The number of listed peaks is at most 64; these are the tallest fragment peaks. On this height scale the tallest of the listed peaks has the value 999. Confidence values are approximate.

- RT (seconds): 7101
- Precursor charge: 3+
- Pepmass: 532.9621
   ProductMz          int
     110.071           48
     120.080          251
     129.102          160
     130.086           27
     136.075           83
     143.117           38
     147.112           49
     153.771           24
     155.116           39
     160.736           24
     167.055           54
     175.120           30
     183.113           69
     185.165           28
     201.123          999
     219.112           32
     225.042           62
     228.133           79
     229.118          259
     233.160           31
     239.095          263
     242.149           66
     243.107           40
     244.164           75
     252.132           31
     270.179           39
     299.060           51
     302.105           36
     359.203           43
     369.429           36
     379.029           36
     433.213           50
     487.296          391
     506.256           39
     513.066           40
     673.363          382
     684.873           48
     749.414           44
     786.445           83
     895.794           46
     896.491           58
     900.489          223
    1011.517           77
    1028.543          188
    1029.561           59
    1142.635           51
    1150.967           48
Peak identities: 147.11 is y1 +K, 244.16 is y2 +P, 487.30 is y4 +SR, 673.36 is y6 +AD, 786.45 is y7 +I, 900.49 is y8 +N, 1028.54 is y9 +Q, 684.87 is y13 2+, 229.12 is b2 +DL, 129.10 is y1-H2O, 130.09 is y1-NH3, 1011.52 is y9-NH3, 506.26 is y9-NH3 2+, 201.12 is a2, 228.13 is internal NI, 242.15 is internal IQ, 243.11 is internal QN, 270.18 is internal GVI
Peptide call: DLAGVIQNIADSRPK, probability 99%
Mods: none
Elemental formula: C68H117N21O23
Calculated mass: 1595.8631 Da
Mass error: +0.8 ppm
Share of listed intensity explained: 65%
Bonds covered: 8 of 14
Protein: Adk (MEDL_53731, A0A8S3U7C8)
Protein positions: 247-261
Order taken from the database: D1-L2, A3-I6, A10-D11, S12-R13

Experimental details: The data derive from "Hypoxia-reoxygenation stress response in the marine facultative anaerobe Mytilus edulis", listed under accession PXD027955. The material is from Mytilus edulis. Sample details: material: digestive gland mitochondria; extract: phosphoprotein enrichment; treatment: hypoxia-reoxygenation (10 min anoxia, 15 min reoxygenation). Digestion protease: trypsin. Recorded on Q Exactive.